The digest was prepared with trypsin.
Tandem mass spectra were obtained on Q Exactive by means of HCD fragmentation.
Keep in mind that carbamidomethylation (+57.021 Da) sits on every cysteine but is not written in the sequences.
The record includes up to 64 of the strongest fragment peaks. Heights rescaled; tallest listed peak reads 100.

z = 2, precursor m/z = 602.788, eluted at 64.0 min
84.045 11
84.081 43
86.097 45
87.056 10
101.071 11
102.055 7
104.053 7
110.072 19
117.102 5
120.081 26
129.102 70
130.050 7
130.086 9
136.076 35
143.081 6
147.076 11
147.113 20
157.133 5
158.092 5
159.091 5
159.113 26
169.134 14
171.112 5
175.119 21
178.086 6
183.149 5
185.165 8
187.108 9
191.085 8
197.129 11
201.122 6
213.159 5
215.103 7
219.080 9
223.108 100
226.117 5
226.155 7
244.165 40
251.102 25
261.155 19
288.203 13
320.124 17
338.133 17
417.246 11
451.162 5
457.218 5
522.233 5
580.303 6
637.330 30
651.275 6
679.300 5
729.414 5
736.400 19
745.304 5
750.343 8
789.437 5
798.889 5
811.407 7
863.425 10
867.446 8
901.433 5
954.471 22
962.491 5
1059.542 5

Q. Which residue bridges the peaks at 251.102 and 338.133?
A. A residue mass of 87.032, that of serine (S), matches the observed gap of 87.031.

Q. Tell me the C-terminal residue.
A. Lysine, i.e. K.

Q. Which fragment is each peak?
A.
imm. K-NH3	84.081
imm. N	87.056
imm. M	104.053
y1-H2O	129.102
y1-NH3	130.086
imm. Y	136.076
y1	147.113
a2	223.108
b2	251.102
y2	261.155
b3-H2O	320.124
b3	338.133
y4	417.246
b4-H2O	451.162
y5	580.303
y6	637.330
y7	736.400
y8	867.446
y9	954.471

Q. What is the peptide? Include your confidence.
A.
* SYSMVGYGVNK	99%